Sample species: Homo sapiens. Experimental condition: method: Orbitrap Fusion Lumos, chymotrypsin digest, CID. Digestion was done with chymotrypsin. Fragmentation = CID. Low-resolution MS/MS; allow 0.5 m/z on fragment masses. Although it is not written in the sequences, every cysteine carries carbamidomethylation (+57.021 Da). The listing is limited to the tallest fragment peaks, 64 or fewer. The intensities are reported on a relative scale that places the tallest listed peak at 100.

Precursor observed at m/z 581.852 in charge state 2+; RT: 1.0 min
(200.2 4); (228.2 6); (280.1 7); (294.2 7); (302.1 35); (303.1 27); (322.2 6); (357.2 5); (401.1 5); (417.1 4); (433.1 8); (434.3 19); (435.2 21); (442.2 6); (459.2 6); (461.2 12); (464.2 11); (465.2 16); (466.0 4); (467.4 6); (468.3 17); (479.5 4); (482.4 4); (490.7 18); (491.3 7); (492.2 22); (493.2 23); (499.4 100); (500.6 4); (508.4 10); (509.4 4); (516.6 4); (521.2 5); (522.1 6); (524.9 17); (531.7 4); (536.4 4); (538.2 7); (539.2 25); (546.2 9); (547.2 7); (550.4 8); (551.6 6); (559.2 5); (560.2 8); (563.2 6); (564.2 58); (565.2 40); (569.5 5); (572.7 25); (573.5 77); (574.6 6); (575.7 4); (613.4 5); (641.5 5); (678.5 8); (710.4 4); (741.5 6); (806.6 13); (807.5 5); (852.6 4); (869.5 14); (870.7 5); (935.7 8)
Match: NLEKKQKKF (99%)
Chemical formula: C53H91N15O14 | Share of listed intensity explained: 31% | Bond coverage: 8 of 8 | Measured neutral mass: 1161.689 Da
Peak identities:
499.4  b8^2
572.7  p-18^2
468.3  b4-17 or y7^2
524.9  y8^2
869.5  b7
806.6  y6
550.4  y4
935.7  y7
678.5  y5
294.2  y2
741.5  b6
228.2  b2
467.4  b4-18
613.4  b5
357.2  b3
870.7  b7 13C
807.5  y6 13C
852.6  b7-17
200.2  a2